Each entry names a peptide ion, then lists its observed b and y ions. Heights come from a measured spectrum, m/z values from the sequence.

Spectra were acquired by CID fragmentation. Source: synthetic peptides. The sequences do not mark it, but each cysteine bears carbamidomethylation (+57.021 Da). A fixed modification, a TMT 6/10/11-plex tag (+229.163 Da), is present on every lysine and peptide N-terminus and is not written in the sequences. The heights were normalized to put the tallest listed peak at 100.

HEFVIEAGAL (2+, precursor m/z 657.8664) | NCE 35
```
331.198  3 y4,
428.250  6 b5^2+,
460.240  4 y5,
492.771  13 b6^2+,
496.272  1 b2,
528.290  25 b7^2+,
556.801  93 b8^2+,
573.324  3 y6,
592.319  100 b9^2+,
643.340  2 b3,
742.409  9 b4,
855.493  14 b5,
984.535  9 b6,
1055.572  3 b7,
1112.594  1 b8
```

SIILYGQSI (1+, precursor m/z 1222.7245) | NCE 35
```
430.286  22 b2,
543.370  59 b3,
567.277  1 y5,
656.454  95 b4,
680.361  1 y6,
793.445  2 y7,
819.518  88 b5,
876.539  38 b6,
906.529  1 y8,
1004.598  100 b7,
1091.630  62 b8
```

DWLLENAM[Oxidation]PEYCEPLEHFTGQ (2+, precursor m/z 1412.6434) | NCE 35
```
531.276  9 b2,
589.273  7 y5,
644.361  12 b3,
718.315  2 y6,
757.445  16 b4,
886.487  22 b5,
928.452  20 y8,
969.904  1 y16^2+,
1000.530  15 b6,
1057.495  4 y9,
1071.567  28 b7,
1147.509  1 y19^2+,
1187.040  8 b17^2+,
1217.526  11 y10,
1218.603  40 b8,
1240.548  1 y20^2+,
1260.574  10 b18^2+,
1311.098  10 b19^2+,
1315.655  2 b9,
1339.609  12 b20^2+,
1380.589  100 y11,
1444.698  4 b10,
1509.631  2 y12,
1606.684  40 y13,
1607.761  28 b11,
1753.720  5 y14,
1767.792  5 b12,
1824.757  3 y15,
1896.835  11 b13,
1938.800  7 y16
```

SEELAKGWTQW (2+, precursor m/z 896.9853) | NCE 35
```
317.202  5 b1,
333.156  1 y2,
434.203  2 y3,
446.245  10 b2,
553.303  1 y7^2+,
558.837  25 b6^2+,
575.287  22 b3,
587.348  13 b7^2+,
609.845  3 y8^2+,
620.283  4 y4,
674.367  6 y9^2+,
677.304  5 y5,
680.387  38 b8^2+,
688.371  20 b4,
730.911  29 b9^2+,
738.888  9 y10^2+,
759.409  22 b5,
794.940  100 b10^2+,
1034.562  11 y6,
1105.599  14 y7,
1116.667  17 b6,
1173.688  5 b7,
1218.683  15 y8,
1347.726  12 y9,
1359.767  8 b8,
1460.815  4 b9,
1476.768  4 y10,
1588.874  1 b10
```

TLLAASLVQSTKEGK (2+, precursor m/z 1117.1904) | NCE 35
```
376.276  24 y1,
433.297  18 y2,
444.302  15 b2,
557.386  36 b3,
562.340  21 y3,
618.372  9 y7^2+,
628.423  42 b4,
667.906  9 y8^2+,
699.460  33 b5,
724.448  6 y9^2+,
767.964  27 y10^2+,
786.492  39 b6,
803.482  21 y11^2+,
836.524  6 b12^2+,
839.001  12 y12^2+,
895.543  3 y13^2+,
899.576  45 b7,
901.045  24 b13^2+,
919.598  21 y4,
929.556  33 b14^2+,
952.085  21 y14^2+,
998.645  76 b8,
1020.645  55 y5,
1107.677  100 y6,
1126.703  30 b9,
1213.735  21 b10,
1235.736  64 y7,
1314.783  6 b11,
1334.804  67 y8,
1447.888  30 y9,
1534.921  67 y10,
1605.958  30 y11,
1672.041  12 b12,
1676.995  24 y12,
1790.079  15 y13,
1801.083  30 b13,
1858.105  9 b14,
1903.163  6 y14
```

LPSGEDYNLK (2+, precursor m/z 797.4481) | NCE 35
```
343.254  30 b1,
376.276  8 y1,
489.360  5 y2,
527.339  1 b3,
584.361  1 b4,
603.403  5 y3,
626.325  16 y9^2+,
713.403  5 b5,
766.466  37 y4,
828.430  28 b6,
881.493  7 y5,
991.493  2 b7,
1010.536  2 y6,
1067.557  5 y7,
1105.536  5 b8,
1154.589  4 y8,
1218.620  6 b9,
1251.642  100 y9
```

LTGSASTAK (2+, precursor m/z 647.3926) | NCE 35
```
318.200  3 y4^2+,
343.254  48 b1,
376.276  67 y1,
397.234  2 y6^2+,
425.745  4 y7^2+,
444.302  28 b2,
447.313  23 y2,
476.269  3 y8^2+,
501.323  19 b3,
548.361  33 y3,
588.355  38 b4,
635.393  48 y4,
659.393  19 b5,
706.430  26 y5,
746.425  29 b6,
793.462  20 y6,
847.472  28 b7,
850.483  62 y7,
918.509  26 b8,
951.531  100 y8
```